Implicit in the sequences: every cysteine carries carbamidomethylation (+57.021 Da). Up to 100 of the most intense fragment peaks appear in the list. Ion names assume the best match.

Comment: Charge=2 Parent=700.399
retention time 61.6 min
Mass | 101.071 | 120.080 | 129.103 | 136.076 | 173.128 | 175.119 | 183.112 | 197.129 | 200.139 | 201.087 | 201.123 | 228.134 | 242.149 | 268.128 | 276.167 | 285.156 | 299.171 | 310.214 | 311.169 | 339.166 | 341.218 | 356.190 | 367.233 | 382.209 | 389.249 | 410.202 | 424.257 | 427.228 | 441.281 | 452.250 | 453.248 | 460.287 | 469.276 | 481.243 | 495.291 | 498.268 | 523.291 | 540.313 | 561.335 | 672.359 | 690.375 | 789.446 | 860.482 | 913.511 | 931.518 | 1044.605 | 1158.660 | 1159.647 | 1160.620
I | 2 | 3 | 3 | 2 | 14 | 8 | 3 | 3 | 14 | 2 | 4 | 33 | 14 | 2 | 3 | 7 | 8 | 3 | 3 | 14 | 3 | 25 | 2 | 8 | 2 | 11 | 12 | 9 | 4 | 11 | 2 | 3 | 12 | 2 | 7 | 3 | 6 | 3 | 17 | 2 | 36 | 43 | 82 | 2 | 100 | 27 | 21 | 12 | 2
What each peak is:
101.071 → a2
175.119 → y1
200.139 → int(IN-CO)
228.134 → int(IN)
242.149 → b3
276.167 → y2
299.171 → int(AIN)
339.166 → b4-NH3
341.218 → int(INL)
356.190 → b4
389.249 → y3
441.281 → a5
452.250 → b5-NH3
460.287 → y4
469.276 → b5
523.291 → b6-NH3
540.313 → b6
561.335 → y5
672.359 → y6-H2O
690.375 → y6
789.446 → y7
860.482 → y8
913.511 → y9-H2O
931.518 → y9
1044.605 → y10
Peptide candidates:
  GAINLAAVETALTR (prob. 0.99)
Modifications: none
Formula: C60H106N18O20
From protein: Serine protease (RAM_00670, A0A9R0NQ85)
Location: 31-44
Species: Amycolatopsis mediterranei
Order not shown by the fragments: G1-I3

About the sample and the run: The sample was sourced from Amycolatopsis mediterranei S699. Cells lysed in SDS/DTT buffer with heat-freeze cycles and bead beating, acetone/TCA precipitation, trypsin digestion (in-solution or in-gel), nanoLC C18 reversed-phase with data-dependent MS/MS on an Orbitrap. Sample conditions: material: cells. The protein sample was treated with trypsin for digestion. Acquisition instrument: Q Exactive.